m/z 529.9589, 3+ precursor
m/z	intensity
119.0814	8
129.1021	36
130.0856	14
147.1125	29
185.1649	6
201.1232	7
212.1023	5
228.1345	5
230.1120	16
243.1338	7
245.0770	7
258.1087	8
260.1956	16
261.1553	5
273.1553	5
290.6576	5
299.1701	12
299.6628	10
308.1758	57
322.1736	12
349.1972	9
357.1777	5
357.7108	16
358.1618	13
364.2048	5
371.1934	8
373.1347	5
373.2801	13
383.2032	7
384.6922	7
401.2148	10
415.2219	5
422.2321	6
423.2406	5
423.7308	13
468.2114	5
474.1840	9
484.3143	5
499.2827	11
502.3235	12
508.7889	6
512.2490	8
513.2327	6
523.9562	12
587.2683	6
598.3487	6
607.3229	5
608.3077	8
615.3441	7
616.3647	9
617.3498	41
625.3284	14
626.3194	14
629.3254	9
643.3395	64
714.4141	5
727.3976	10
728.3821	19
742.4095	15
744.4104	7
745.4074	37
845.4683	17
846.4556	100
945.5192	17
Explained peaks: 147.1125 (y1) | 260.1956 (y2) | 745.4074 (y6) | 846.4556 (y7) | 423.7308 (y7++) | 629.3254 (b5) | 742.4095 (b6) | 422.2321 (b7++) | 129.1021 (y1-H2O) | 130.0856 (y1-NH3) | 727.3976 (y6-H2O) | 728.3821 (y6-NH3) | 364.2048 (y6-H2O++) | 415.2219 (y7-NH3++) | 714.4141 (a6) | 523.9562 (parent-H2O+++) | 357.1777 (N[Deamidated]QI internal) | 358.1618 (LEN[Deamidated] internal) | 373.1347 (EN[Deamidated]Q internal)
Call: KENKELTLEN[Deamidated]QIK
Confidence in the match: 40%
Other contenders: KENKELTLENQ[Deamidated]IK, 15%; other, 45%
Precursor neutral mass: 1586.855 Da

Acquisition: Organism(s): Homo sapiens. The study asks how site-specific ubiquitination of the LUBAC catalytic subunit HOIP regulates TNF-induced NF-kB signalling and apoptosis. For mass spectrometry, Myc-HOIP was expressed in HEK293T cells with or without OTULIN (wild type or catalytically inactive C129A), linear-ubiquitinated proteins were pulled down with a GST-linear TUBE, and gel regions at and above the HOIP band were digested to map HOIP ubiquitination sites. Sample details: strain: HEK293T; material: cells; extract: GST-linear TUBE pulldown, in-gel tryptic digest. Proteins were digested with trypsin. How were the spectra acquired? On Q Exactive, using HCD.